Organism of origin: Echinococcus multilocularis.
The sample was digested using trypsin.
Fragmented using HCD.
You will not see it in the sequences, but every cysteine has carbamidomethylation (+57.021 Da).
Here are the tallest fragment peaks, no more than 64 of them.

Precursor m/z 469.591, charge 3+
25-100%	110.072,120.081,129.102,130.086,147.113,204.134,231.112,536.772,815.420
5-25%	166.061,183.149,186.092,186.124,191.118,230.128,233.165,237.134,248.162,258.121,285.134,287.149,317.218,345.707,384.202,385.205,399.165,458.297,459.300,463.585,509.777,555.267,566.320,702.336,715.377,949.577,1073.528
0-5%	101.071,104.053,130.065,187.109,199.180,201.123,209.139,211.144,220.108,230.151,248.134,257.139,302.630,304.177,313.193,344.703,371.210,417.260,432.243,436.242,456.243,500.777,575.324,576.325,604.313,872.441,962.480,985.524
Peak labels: y_1 +K (147.113); y_2 +G (204.134); y_3 +I (317.218); y_4 +D (432.243); y_6 +PW (715.377); y_7^2 +R (436.242); y_8^2 +F (509.777); y_9^2 +L (566.320); y_1-H2O (129.102); y_1-NH3 (130.086); y_2-H2O (186.124); y_2-NH3 (187.109); b_2-H2O (258.121); b_3-H2O (371.210); b_8-NH3 (1073.528); b_8-H2O^2 (536.772); a_1 (101.071); precursor-H2O^3 (463.585); internal-FR (304.177); internal-PWD (399.165); internal-LFR (417.260); internal-RPWD (555.267); immonium F (120.081)
Putative peptide: QFLFRPWDIGK [0.99]
Modifications: none; Calculated mass: 1405.7507 Da; Share of listed intensity explained: 52%; Cleavages seen: 8 of 10; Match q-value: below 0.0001; Protein match: E1 ubiquitin-activating enzyme (EmuJ_000711500, A0A068Y8K3); Location: 530-540; Protein's organism: Echinococcus multilocularis